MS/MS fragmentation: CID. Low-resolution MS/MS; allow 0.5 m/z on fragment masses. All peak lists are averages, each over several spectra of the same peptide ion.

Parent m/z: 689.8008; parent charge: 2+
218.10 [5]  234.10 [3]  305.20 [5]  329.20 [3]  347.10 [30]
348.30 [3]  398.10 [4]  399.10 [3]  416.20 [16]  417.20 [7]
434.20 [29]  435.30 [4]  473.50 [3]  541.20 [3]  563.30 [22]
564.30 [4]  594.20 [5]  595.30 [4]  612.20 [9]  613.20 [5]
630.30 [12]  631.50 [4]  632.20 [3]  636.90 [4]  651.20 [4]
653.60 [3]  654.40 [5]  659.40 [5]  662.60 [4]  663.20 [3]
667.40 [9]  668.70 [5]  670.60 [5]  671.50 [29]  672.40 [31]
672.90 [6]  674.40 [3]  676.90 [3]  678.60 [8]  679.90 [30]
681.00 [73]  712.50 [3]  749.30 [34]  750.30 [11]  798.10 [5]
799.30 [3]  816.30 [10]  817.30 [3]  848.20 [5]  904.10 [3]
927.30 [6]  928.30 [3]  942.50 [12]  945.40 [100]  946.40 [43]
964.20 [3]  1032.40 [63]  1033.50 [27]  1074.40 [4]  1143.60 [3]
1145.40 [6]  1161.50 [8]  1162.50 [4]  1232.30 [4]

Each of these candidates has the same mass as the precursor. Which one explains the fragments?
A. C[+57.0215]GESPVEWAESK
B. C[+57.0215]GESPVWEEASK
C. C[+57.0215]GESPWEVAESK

Result: B, C[+57.0215]GESPVWEEASK. How many b and y ions match? 13 for A, 17 for B and 12 for C.

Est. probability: 0.99
Annotation: y8 945.40; precursor-18^2 681.00; y9 1032.40; y8 iso1 946.40; y6 749.30; b3 347.10; y4 or b4 434.20; y9 iso1 1033.50; y5 563.30; y4-18 or b4-18 416.20; b6 630.30; y6 iso1 750.30; b7 816.30; b6-18 612.20; y10 1161.50; b8-18 927.30; b10 1145.40; y3 305.20; b2 218.10; b9 1074.40; y5 iso1 564.30; y10 iso1 1162.50; b7 iso1 817.30; y10-18 1143.60; b3-18 329.20; b8-18 iso1 928.30; y2 234.10